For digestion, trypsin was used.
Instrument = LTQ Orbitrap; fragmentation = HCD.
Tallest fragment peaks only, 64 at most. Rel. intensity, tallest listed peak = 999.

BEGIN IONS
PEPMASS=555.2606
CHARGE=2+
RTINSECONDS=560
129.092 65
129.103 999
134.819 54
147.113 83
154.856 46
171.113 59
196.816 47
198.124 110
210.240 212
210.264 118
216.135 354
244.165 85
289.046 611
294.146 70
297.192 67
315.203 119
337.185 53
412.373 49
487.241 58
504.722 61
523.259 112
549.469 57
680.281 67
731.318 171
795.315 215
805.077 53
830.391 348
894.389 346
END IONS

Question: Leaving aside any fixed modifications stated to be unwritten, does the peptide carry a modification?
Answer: Yes. Modification list: oxidation on M8.

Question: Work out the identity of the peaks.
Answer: {"y1-18": 129.103, "y1": 147.113, "b2-18": 198.124, "b2": 216.135, "y2": 294.146, "b3-18": 297.192, "b3": 315.203, "parent-64(2+)": 523.259, "y6-64": 731.318, "y6": 795.315, "y7-64": 830.391, "y7": 894.389}

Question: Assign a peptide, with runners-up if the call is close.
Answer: SKVDEEQM(+15.99)K (confident)